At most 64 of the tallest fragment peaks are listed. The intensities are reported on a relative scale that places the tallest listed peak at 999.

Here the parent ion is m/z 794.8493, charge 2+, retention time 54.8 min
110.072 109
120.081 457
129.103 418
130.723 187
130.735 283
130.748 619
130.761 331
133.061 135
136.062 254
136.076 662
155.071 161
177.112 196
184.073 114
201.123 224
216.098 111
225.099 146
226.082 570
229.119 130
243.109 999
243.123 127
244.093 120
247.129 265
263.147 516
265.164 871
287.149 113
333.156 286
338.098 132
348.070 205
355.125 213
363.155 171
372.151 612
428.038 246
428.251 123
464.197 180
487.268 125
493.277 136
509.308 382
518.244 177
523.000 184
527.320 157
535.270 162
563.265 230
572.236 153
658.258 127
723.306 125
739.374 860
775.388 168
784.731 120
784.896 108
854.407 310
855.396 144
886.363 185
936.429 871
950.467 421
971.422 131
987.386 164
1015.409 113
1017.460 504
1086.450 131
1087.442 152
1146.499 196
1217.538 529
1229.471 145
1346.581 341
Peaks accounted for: 247.13 is y(2), 854.41 is y(8), 1017.46 is y(9), 1146.50 is y(10), 1217.54 is y(11), 1346.58 is y(12), 243.11 is b(2), 372.15 is b(3), 572.24 is b(5), 1229.47 is b(11), 229.12 is y(2)-H2O, 225.10 is b(2)-H2O, 226.08 is b(2)-NH3, 355.13 is b(3)-NH3, 110.07 is imm H, 136.08 is imm Y
Proposed sequence: NQEAEYGGHDQIDL (prob. 0.99)
Modifications: none; Theoretical neutral mass: 1587.6801 Da; Protein: Cleavage and polyadenylation specificity factor subunit 6 (CPSF6, Q16630); Residues: 19-32; Taxon: Homo sapiens; Observed mass: 1587.684 Da; Residues the ladder does not order: N1-Q2, G7-Q11, D13-L14

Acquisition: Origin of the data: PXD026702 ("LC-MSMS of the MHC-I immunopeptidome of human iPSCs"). Sampled organism(s): Homo sapiens. The peptides went into the measurement without being digested by a protease. The mass spectrometer was Q Exactive HF.